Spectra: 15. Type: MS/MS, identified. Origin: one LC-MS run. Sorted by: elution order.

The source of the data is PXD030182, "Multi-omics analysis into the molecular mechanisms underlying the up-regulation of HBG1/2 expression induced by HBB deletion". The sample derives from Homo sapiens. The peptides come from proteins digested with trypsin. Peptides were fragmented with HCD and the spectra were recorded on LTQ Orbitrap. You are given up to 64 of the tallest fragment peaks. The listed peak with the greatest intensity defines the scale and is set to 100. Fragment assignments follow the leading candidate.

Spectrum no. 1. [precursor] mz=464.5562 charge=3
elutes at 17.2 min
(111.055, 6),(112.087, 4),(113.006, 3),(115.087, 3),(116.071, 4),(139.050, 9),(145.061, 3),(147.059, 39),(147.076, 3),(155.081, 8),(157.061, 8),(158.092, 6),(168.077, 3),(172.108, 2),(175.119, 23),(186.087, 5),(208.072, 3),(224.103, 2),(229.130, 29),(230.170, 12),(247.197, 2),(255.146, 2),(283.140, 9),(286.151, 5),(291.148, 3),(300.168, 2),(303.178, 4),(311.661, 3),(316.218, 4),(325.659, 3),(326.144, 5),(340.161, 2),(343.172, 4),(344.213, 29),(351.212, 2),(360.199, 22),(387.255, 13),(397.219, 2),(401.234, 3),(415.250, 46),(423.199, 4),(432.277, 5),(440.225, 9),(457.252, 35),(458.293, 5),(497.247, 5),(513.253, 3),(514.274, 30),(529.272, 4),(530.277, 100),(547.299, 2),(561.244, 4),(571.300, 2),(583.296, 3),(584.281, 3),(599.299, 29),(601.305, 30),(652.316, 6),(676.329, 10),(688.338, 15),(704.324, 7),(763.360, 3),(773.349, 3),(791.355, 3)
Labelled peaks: y_1 = 175.119, y_2 = 303.178, y_3 = 360.199, y_4 = 457.252, y_4^2+ = 229.130, y_5 = 514.274, y_6 = 601.305, y_7 = 688.338, b_1 = 344.213, b_2 = 415.250, b_3 = 530.277, b_4 = 704.324, b_5 = 791.355, y_1-NH3 = 158.092, y_2-NH3 = 286.151, y_3-NH3 = 343.172, y_4-NH3 = 440.225, y_5-NH3 = 497.247, y_6-H2O = 583.296, y_6-NH3 = 584.281, b_3-NH3 = 513.253, b_5-H2O = 773.349, a_1 = 316.218, a_2 = 387.255, a_4 = 676.329, a_5 = 763.360, int. SG = 145.061, int. GP = 155.081, int. GQ = 186.087, int. PGQ = 283.140, int. GPGQ = 340.161, Imm-R-NH3 = 112.087, intact tag = 230.170
Suggested sequence: [+229.1629]-NADC[+71.0371]SSGPGQR
Match confidence: 90%
Competing matches: -

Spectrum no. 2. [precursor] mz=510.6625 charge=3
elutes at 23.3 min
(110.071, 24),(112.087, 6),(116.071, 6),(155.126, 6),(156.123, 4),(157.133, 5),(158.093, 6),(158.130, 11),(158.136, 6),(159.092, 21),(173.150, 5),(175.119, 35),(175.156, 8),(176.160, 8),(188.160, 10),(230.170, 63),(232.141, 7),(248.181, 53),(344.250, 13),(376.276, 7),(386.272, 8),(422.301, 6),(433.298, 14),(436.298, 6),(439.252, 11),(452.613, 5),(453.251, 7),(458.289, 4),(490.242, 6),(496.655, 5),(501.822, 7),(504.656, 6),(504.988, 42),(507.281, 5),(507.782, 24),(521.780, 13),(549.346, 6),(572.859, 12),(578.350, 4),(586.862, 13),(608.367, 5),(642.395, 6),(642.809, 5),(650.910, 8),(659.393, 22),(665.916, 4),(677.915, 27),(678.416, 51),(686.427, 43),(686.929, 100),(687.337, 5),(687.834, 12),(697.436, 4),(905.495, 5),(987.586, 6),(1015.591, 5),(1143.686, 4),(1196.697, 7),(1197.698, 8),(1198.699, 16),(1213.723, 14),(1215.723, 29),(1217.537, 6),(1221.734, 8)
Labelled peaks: y_1 = 376.276, y_2 = 433.298, y_4 = 659.393, y_7^2+ = 572.859, b_1 = 386.272, b_4^2+ = 436.298, b_6^2+ = 549.346, precursor-H2O^3+ = 504.656, precursor-NH3^3+ = 504.988, Imm-R-NH3 = 112.087, intact tag = 230.170
Suggested sequence: (tmt)-RGAK(tmt)PEGK(tmt)
Match confidence: 90%
Competing matches: -

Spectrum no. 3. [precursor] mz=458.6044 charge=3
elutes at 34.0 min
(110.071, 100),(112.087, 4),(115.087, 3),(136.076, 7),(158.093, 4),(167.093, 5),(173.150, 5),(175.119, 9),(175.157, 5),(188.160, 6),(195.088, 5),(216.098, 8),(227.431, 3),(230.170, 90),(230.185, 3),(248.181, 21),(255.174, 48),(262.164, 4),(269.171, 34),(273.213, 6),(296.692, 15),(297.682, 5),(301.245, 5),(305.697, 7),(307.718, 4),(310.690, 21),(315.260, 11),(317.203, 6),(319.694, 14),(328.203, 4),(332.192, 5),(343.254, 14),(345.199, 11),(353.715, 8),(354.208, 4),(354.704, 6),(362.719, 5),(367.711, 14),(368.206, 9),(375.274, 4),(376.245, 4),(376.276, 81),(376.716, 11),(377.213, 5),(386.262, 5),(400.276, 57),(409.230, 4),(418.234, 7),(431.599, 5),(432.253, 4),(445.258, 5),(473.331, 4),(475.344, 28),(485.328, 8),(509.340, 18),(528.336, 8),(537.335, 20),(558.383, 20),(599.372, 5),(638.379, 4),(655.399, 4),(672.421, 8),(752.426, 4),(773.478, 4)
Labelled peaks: y_1 = 376.276, y_2 = 475.344, b_1 = 343.254, b_2 = 400.276, b_3 = 537.335, b_3^2+ = 269.171, b_4 = 638.379, b_4^2+ = 319.694, b_5 = 752.426, b_5^2+ = 376.716, y_3-CH4SO = 558.383, y_4-CH4SO = 672.421, b_4-H2O^2+ = 310.690, b_5-H2O^2+ = 367.711, b_5-NH3^2+ = 368.206, a_1 = 315.260, a_3 = 509.340, int. GH-CO = 167.093, int. GH = 195.088, int. TN = 216.098, Imm-H = 110.071, intact tag = 230.170
Suggested sequence: (tmt)-IGHTNM(ox)VK(tmt)
Match confidence: 99%
Competing matches: -

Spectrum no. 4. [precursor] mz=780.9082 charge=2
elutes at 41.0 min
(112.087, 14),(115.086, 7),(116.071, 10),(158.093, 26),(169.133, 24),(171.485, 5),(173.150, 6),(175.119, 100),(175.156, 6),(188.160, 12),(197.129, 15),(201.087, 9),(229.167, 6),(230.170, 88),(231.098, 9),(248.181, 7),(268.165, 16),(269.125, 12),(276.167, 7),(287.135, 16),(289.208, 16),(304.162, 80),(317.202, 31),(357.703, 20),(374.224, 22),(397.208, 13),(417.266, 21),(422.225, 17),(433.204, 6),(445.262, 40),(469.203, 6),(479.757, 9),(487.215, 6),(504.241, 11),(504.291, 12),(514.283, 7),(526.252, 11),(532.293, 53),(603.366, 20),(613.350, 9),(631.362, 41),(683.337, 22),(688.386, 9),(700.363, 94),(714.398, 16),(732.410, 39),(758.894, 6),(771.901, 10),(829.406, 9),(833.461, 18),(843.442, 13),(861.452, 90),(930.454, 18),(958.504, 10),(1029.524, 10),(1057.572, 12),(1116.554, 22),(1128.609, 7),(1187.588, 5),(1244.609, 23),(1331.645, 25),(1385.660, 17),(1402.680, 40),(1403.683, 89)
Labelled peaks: y_1 = 175.119, y_2 = 304.162, y_3 = 433.204, y_4 = 504.241, y_6 = 700.363, y_7 = 829.406, y_8 = 930.454, y_9 = 1029.524, y_10 = 1116.554, y_11 = 1187.588, y_12 = 1244.609, b_1 = 317.202, b_2 = 374.224, b_3 = 445.262, b_4 = 532.293, b_5 = 631.362, b_6 = 732.410, b_7 = 861.452, b_8 = 958.504, b_9 = 1057.572, b_10 = 1128.609, y_1-NH3 = 158.093, y_2-NH3 = 287.135, y_4-NH3 = 487.215, y_6-NH3 = 683.337, b_4-H2O = 514.283, b_5-H2O = 613.350, b_6-H2O = 714.398, b_7-H2O = 843.442, a_1 = 289.208, a_3 = 417.266, a_5 = 603.366, a_7 = 833.461, precursor-H2O^2+ = 771.901, int. PV-CO = 169.133, int. PV = 197.129, int. AE = 201.087, int. TE = 231.098, int. PVA = 268.165, int. EPVA = 397.208, int. PVAEE = 526.252, Imm-R-NH3 = 112.087, intact tag = 230.170
Suggested sequence: (tmt)-SGASVTEPVAEER
Match confidence: 99%
Competing matches: -

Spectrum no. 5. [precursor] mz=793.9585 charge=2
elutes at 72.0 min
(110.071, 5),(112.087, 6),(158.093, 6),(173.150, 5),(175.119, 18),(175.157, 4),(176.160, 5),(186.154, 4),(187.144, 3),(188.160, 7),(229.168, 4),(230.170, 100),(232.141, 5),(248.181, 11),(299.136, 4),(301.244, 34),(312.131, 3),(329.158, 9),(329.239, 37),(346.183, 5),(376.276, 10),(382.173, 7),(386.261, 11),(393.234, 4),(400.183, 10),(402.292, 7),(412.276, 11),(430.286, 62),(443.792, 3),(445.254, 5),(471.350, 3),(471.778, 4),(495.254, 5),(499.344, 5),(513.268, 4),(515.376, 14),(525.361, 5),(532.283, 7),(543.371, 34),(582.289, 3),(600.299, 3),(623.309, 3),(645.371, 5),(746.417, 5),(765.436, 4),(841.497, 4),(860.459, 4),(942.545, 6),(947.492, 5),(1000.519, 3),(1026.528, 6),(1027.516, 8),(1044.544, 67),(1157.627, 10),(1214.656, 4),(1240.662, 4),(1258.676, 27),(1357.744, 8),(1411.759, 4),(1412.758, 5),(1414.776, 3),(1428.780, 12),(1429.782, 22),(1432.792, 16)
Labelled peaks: y_1 = 175.119, y_2 = 232.141, y_3 = 346.183, y_4 = 445.254, y_5 = 532.283, y_6 = 645.371, y_7 = 746.417, y_8 = 860.459, y_9 = 947.492, y_10 = 1044.544, y_11 = 1157.627, y_12 = 1258.676, b_1 = 329.239, b_2 = 430.286, b_3 = 543.371, b_6 = 841.497, b_7 = 942.545, y_1-NH3 = 158.093, y_3-NH3 = 329.158, y_10-H2O = 1026.528, y_10-NH3 = 1027.516, y_12-H2O = 1240.662, b_2-H2O = 412.276, b_3-H2O = 525.361, a_1 = 301.244, a_2 = 402.292, a_3 = 515.376, int. PSN = 299.136, int. PSNT = 400.183, int. PSNTI = 513.268, int. PSNTIS = 600.299, Imm-R-NH3 = 112.087, intact tag = 230.170
Suggested sequence: (tmt)-VTIPSNTISVNGR
Match confidence: 99%
Competing matches: -

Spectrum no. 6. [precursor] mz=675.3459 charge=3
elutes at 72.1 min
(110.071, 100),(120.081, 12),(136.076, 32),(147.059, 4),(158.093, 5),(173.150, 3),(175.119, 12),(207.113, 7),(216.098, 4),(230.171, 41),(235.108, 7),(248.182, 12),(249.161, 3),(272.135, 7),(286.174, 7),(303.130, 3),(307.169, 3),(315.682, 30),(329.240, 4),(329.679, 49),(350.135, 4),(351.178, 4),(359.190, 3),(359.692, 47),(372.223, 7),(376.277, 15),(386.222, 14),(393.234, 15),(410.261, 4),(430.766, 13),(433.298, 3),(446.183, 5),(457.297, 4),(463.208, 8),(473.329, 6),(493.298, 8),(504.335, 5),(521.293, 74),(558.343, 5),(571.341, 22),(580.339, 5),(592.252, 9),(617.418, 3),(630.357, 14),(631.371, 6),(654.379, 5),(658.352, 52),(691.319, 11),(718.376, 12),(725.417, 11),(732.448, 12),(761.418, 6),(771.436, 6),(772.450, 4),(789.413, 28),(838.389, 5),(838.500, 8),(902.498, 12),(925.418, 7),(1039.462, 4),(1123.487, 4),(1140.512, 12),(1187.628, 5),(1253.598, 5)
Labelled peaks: y_1 = 175.119, y_3 = 463.208, y_4 = 592.252, y_5 = 691.319, y_6 = 838.389, y_7 = 925.418, y_8 = 1039.462, y_9 = 1140.512, y_10 = 1253.598, b_1 = 393.234, b_2 = 521.293, b_3 = 658.352, b_3^2+ = 329.679, b_4 = 771.436, b_4^2+ = 386.222, y_1-NH3 = 158.093, y_2-NH3 = 272.135, y_3-NH3 = 446.183, y_9-NH3 = 1123.487, a_2 = 493.298, a_3 = 630.357, int. SF-CO = 207.113, int. TN = 216.098, int. SF = 235.108, int. TNS = 303.130, Imm-H = 110.071, Imm-F = 120.081, Imm-Y = 136.076, intact tag = 230.171
Suggested sequence: [+229.1629]-YQHLITNSFVEC[+71.0371]NR
Match confidence: 90%
Competing matches: -

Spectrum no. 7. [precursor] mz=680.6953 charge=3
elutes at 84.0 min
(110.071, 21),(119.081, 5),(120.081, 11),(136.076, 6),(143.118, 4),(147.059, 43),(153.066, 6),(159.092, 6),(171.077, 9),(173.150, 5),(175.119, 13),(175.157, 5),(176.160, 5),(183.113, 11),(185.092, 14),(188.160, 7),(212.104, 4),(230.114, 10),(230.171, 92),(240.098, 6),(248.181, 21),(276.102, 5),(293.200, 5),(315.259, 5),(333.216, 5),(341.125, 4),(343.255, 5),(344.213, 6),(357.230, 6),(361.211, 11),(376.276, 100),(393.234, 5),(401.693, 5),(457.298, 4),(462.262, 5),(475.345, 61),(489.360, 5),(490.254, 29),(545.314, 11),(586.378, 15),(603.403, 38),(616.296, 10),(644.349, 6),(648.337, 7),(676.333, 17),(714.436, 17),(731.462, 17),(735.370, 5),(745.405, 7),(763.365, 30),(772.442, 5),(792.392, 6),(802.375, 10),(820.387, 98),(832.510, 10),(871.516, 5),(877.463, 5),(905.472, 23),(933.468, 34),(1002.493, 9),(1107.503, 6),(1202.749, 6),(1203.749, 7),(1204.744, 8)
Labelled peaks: y_1 = 376.276, y_2 = 475.345, y_3 = 603.403, y_4 = 731.462, y_5 = 832.510, b_1 = 361.211, b_2 = 490.254, b_3 = 676.333, b_4 = 763.365, b_5 = 820.387, b_6 = 933.468, y_3-NH3 = 586.378, y_4-NH3 = 714.436, b_5-H2O = 802.375, a_1 = 333.216, a_2 = 462.262, a_3 = 648.337, a_4 = 735.370, a_5 = 792.392, a_6 = 905.472, int. TQ-H2O = 212.104, int. TQ = 230.114, int. C[+71.0371]T = 276.102, Imm-W = 159.092, intact tag = 230.171
Suggested sequence: [+229.1629]-MEWSGIC[+71.0371]TTQQVK[+229.1629]
Match confidence: 90%
Competing matches: -

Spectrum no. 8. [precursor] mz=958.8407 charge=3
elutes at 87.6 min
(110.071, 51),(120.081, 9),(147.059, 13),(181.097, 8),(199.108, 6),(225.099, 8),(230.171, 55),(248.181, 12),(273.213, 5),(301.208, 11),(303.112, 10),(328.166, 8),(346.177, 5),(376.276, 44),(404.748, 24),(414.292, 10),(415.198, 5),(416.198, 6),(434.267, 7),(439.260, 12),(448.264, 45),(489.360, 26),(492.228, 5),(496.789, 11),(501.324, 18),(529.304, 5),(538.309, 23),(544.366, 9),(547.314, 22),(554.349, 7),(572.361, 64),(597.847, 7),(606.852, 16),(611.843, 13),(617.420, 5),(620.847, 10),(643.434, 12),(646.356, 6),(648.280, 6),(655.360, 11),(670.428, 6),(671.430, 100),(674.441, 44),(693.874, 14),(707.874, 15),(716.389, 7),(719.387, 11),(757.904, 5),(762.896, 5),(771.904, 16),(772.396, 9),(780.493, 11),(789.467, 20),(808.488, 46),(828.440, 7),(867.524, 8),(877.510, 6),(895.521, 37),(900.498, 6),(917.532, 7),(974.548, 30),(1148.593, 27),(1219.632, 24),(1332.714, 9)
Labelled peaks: y_1 = 376.276, y_2 = 489.360, y_3 = 617.420, y_4 = 674.441, y_5 = 789.467, y_6 = 917.532, y_7 = 974.548, y_8 = 1148.593, y_9 = 1219.632, y_10 = 1332.714, b_1 = 301.208, b_2 = 414.292, b_3 = 501.324, b_4 = 572.361, b_5 = 671.430, b_6 = 808.488, b_6^2+ = 404.748, b_7 = 895.521, b_7^2+ = 448.264, b_8^2+ = 496.789, b_9^2+ = 547.314, b_10^2+ = 620.847, b_11^2+ = 707.874, b_12^2+ = 771.904, b_13^2+ = 828.440, y_6-NH3 = 900.498, b_4-H2O = 554.349, b_7-H2O = 877.510, b_7-H2O^2+ = 439.260, b_9-H2O^2+ = 538.309, b_10-H2O^2+ = 611.843, b_12-H2O^2+ = 762.896, a_1 = 273.213, a_4 = 544.366, a_5 = 643.434, a_6 = 780.493, a_7 = 867.524, int. PT-H2O = 181.097, int. PT = 199.108, int. HS = 225.099, int. C[+71.0371]Q = 303.112, int. PTF-H2O = 328.166, int. PTF = 346.177, int. C[+71.0371]QL = 416.198, int. PTFC[+71.0371]Q = 648.280, Imm-H = 110.071, Imm-F = 120.081, intact tag = 230.171
Suggested sequence: [+229.1629]-ALSAVHSPTFC[+71.0371]QLAC[+71.0371]GQDGQLK[+229.1629]
Match confidence: 90%
Competing matches: -

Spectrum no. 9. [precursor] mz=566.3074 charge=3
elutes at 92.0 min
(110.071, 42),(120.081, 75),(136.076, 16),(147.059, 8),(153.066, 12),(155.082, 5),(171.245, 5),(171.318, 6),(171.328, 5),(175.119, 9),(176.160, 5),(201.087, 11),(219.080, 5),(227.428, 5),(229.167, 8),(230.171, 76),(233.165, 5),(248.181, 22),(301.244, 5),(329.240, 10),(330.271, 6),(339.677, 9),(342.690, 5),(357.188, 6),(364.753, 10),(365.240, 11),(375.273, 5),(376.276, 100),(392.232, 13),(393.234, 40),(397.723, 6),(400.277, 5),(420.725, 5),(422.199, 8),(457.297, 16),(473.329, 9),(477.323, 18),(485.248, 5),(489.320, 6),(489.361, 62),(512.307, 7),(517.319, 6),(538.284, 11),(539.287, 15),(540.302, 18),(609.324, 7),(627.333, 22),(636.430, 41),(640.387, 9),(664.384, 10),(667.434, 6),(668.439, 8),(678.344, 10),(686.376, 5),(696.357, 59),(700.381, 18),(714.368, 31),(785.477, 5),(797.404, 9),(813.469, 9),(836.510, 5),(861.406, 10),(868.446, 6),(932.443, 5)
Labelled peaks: y_1 = 376.276, y_2 = 489.361, y_3 = 636.430, y_5 = 836.510, b_1 = 393.234, b_2 = 540.302, b_3 = 627.333, b_4 = 714.368, b_5 = 861.406, b_6 = 932.443, b_3-H2O = 609.324, b_4-H2O = 696.357, b_5-CH4SO = 797.404, b_6-CH4SO = 868.446, a_1 = 365.240, a_2 = 512.307, a_4 = 686.376, int. AE = 201.087, int. M(ox)A = 219.080, Imm-F = 120.081, Imm-Y = 136.076, intact tag = 230.171
Suggested sequence: (tmt)-YFSSM(ox)AEFLK(tmt)
Match confidence: 99%
Competing matches: -

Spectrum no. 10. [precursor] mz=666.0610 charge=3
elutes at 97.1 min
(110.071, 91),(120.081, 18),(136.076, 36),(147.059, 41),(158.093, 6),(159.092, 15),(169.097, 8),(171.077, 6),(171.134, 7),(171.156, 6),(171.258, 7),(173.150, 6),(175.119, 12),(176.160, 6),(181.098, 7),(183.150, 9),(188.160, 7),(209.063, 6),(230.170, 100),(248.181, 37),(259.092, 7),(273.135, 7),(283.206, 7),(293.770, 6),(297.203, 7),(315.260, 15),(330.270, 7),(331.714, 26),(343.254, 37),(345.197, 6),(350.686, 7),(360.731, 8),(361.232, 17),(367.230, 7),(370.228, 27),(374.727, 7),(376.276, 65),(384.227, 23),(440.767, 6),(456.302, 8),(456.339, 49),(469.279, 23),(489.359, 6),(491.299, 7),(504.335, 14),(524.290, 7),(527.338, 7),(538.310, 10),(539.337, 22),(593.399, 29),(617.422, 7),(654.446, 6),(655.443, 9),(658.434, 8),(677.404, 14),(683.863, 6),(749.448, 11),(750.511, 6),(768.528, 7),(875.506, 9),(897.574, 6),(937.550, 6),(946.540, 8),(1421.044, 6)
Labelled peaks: y_1 = 376.276, y_2 = 504.335, y_3 = 617.422, y_5 = 875.506, y_6 = 946.540, b_1 = 343.254, b_2 = 456.339, b_3 = 593.399, b_3^2+ = 297.203, b_4^2+ = 384.227, b_5^2+ = 440.767, b_6 = 937.550, b_6^2+ = 469.279, a_1 = 315.260, Imm-H = 110.071, intact tag = 230.170
Suggested sequence: [+229.1629]-ILHC[+71.0371]LGLAEEIQK[+229.1629]
Match confidence: 90%
Competing matches: -

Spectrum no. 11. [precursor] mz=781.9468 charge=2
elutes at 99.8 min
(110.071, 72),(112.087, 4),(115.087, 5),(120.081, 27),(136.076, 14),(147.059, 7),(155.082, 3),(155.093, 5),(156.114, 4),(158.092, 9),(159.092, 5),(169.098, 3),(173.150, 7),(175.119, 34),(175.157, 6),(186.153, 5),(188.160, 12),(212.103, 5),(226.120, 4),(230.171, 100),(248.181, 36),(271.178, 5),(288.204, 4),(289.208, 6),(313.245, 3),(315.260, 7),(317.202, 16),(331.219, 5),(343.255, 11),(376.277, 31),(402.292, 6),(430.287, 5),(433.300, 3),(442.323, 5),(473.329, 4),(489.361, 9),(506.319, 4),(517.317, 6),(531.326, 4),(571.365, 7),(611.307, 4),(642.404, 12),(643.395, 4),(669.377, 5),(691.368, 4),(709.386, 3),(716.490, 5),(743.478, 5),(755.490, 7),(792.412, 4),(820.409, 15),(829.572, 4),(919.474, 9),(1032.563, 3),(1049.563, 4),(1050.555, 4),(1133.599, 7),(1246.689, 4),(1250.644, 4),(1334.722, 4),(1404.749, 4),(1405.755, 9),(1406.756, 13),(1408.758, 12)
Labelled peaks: y_1 = 175.119, y_2 = 288.204, y_5 = 531.326, y_7 = 743.478, y_10 = 1133.599, y_11 = 1246.689, b_1 = 317.202, b_2 = 430.287, b_3 = 517.317, b_4 = 691.368, b_5 = 820.409, b_6 = 919.474, b_7 = 1032.563, y_1-NH3 = 158.092, y_2-NH3 = 271.178, a_1 = 289.208, a_2 = 402.292, a_5 = 792.412, Imm-R-NH3 = 112.087, intact tag = 230.171
Suggested sequence: [+229.1629]-SISC[+71.0371]EVLGSVLR
Match confidence: 90%
Competing matches: -

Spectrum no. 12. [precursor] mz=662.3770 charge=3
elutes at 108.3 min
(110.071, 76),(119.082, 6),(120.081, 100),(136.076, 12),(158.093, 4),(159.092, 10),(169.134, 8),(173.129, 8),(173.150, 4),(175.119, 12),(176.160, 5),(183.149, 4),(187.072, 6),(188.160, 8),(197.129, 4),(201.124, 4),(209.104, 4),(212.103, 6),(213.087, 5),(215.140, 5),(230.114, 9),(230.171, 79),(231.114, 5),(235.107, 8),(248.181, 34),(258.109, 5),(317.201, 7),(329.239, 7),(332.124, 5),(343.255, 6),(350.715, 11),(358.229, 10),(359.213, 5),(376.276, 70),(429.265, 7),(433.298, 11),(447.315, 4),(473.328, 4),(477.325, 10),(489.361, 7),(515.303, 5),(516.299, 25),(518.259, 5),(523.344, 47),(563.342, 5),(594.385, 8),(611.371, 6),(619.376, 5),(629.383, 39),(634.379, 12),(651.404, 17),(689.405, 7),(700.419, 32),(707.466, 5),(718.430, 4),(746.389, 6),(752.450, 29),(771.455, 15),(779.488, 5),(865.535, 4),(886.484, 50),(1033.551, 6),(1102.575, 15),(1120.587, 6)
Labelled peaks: y_1 = 376.276, y_2 = 523.344, y_3 = 651.404, y_4 = 752.450, y_5 = 865.535, b_1 = 358.229, b_2 = 429.265, b_3 = 516.299, b_4 = 629.383, b_5 = 700.419, b_6 = 771.455, b_7 = 886.484, b_8 = 1033.551, b_9 = 1120.587, y_3-NH3 = 634.379, b_4-H2O = 611.371, b_9-H2O = 1102.575, int. SL-CO = 173.129, int. AD = 187.072, int. IT-H2O = 197.129, int. SL = 201.124, int. TQ-H2O = 212.103, int. IT = 215.140, int. TQ = 230.114, int. FS = 235.107, int. AAD = 258.109, Imm-F = 120.081, intact tag = 230.171
Suggested sequence: (tmt)-QASLAADFSITQFK(tmt)
Match confidence: 99%
Competing matches: -

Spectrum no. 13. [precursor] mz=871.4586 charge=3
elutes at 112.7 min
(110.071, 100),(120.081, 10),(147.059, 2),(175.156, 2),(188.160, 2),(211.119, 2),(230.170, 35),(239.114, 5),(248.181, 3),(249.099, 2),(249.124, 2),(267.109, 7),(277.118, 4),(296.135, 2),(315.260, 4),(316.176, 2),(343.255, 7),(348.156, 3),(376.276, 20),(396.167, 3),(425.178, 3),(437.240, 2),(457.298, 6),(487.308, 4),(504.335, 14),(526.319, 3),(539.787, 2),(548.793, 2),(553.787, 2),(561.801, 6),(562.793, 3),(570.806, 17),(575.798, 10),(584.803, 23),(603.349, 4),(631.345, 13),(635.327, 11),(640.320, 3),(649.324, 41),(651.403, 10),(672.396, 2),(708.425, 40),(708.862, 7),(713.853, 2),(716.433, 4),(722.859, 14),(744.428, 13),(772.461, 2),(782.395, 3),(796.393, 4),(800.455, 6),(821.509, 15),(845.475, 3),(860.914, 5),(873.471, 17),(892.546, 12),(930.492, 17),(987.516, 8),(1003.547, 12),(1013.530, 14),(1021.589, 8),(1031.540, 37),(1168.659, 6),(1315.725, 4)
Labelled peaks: y_1 = 376.276, y_2 = 504.335, y_3 = 651.403, y_4 = 708.425, y_5 = 821.509, y_6 = 892.546, y_7 = 1021.589, y_8 = 1168.659, y_9 = 1315.725, b_1 = 343.255, b_2 = 457.298, b_3 = 631.345, b_4 = 744.428, b_5 = 873.471, b_6 = 930.492, b_7 = 1031.540, b_8^2+ = 584.803, b_9^2+ = 649.324, b_10^2+ = 722.859, b_11^2+ = 796.393, b_12^2+ = 860.914, y_2-NH3 = 487.308, b_7-H2O = 1013.530, b_8-H2O^2+ = 575.798, b_9-H2O^2+ = 640.320, b_10-H2O^2+ = 713.853, a_1 = 315.260, a_3 = 603.349, a_4 = 716.433, a_5 = 845.475, a_7 = 1003.547, int. TH-CO = 211.119, int. TH = 239.114, int. HE-H2O = 249.099, int. EF-CO = 249.124, int. HE = 267.109, int. EF = 277.118, int. GTH = 296.135, int. FEA = 348.156, int. EGTH = 425.178, Imm-H = 110.071, Imm-F = 120.081, intact tag = 230.170
Suggested sequence: [+229.1629]-INC[+71.0371]LEGTHEFFEAIGFQK[+229.1629]
Match confidence: 90%
Competing matches: -

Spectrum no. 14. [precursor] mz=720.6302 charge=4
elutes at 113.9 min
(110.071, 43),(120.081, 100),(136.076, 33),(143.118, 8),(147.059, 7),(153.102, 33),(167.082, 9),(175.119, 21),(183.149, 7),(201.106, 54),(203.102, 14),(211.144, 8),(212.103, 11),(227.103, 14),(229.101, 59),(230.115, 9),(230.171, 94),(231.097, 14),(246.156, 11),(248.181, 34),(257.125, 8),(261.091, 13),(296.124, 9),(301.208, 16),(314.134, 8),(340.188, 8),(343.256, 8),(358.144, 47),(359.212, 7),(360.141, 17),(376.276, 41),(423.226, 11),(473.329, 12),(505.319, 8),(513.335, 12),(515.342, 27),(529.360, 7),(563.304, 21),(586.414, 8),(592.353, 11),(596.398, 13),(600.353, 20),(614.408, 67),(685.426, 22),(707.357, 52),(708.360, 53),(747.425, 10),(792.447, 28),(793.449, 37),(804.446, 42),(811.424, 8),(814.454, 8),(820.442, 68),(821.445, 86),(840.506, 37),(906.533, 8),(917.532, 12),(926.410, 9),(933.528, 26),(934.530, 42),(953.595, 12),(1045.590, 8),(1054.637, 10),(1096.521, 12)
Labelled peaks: y_1 = 175.119, y_2 = 246.156, y_7 = 926.410, y_9 = 1096.521, b_1 = 359.212, b_4 = 600.353, b_5 = 747.425, b_6 = 804.446, b_7 = 917.532, b_8 = 1045.590, Imm-F = 120.081, Imm-Y = 136.076, intact tag = 230.171
Suggested sequence: [+229.1629]-ELGAFGLQVPSELGGVGLC[+71.0371]NTQYAR
Match confidence: 90%
Competing matches: -

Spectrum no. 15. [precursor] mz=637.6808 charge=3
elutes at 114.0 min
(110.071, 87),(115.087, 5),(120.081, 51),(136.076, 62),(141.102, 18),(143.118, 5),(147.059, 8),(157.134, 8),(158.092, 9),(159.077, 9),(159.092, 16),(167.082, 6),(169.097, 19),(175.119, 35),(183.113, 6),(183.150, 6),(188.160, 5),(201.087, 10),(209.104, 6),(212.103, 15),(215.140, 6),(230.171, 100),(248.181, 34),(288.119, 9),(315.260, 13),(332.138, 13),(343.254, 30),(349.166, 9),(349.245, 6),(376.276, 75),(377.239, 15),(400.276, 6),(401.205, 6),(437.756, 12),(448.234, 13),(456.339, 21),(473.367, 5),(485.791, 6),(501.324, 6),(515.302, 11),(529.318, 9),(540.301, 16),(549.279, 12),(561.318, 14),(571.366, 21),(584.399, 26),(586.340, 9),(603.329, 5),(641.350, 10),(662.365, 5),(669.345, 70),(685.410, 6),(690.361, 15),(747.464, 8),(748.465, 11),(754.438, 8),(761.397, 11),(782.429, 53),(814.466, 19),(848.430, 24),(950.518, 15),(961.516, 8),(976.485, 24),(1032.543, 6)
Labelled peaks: y_1 = 175.119, y_2 = 349.166, y_3 = 448.234, y_4 = 561.318, y_5 = 690.361, y_6 = 761.397, y_7 = 848.430, y_8 = 961.516, y_9 = 1032.543, b_1 = 377.239, b_2 = 540.301, b_3 = 669.345, b_4 = 782.429, b_6 = 950.518, y_1-NH3 = 158.092, y_2-NH3 = 332.138, a_1 = 349.245, a_3 = 641.350, a_4 = 754.438, int. SAE = 288.119, int. LSAE = 401.205, Imm-F = 120.081, Imm-Y = 136.076, intact tag = 230.171
Suggested sequence: [+229.1629]-FYELPALSAEIVC[+71.0371]R
Match confidence: 90%
Competing matches: -